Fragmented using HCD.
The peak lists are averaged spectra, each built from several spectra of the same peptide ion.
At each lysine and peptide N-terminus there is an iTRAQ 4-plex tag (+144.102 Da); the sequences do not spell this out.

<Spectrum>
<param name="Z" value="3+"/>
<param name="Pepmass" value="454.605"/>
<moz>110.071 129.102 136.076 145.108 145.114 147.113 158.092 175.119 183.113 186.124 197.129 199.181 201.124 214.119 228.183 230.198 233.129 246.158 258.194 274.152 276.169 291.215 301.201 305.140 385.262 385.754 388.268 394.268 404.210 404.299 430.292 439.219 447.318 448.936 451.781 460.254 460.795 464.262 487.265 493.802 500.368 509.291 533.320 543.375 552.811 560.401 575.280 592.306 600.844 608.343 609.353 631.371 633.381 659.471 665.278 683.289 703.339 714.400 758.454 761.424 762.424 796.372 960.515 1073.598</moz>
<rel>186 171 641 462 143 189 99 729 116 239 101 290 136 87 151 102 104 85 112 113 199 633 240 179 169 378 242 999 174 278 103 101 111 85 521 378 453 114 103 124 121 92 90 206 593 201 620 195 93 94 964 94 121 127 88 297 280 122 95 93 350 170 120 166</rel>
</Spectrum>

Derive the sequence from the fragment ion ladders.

The neutral mass calculated from the precursor m/z 454.605 and charge 3+ is 1360.793 Da.

y ions in order from the C-terminus, measured from water plus a proton (19.018):
y1 175.119: +156.101 = R
y2 447.318: +272.199 = K(+144.10)
y3 560.401: +113.083 = L/I
y4 659.471: +99.070 = V
What remains between the final y ion and the whole peptide (MH+)? 702.33 = residues not identified by this step

For the b series, read from the N-terminus and start from a proton (1.007):
b1 258.194: +257.187 = L/I with the terminal +144.10
b3 460.254: +202.060 = maybe A + M, or C + V, or D + S; order not shown
b4 575.280: +115.026 = D
b5 703.339: +128.059 = Q

Putting the steps together: L(202.060 Da)DQVLKR. This is not a full sequence. L stands for leucine or isoleucine, which have the same mass.

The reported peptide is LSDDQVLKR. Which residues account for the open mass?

SD weighs 202.059, for the gap of 202.060.
Total: 1360.792 Da calculated, 1360.793 Da from the precursor.

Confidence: 0.99
Fragment annotation: 175.119 -> y1 | 447.318 -> y2 | 560.401 -> y3 | 659.471 -> y4 | 394.268 -> y5 2+ | 451.781 -> y6 2+ | 509.291 -> y7 2+ | 552.811 -> y8 2+ | 258.194 -> b1 | 460.254 -> b3 | 575.280 -> b4 | 703.339 -> b5 | 158.092 -> y1-NH3 | 430.292 -> y2-NH3 | 543.375 -> y3-NH3 | 385.754 -> y5-NH3 2+ | 230.198 -> a1 | 145.108 -> whole tag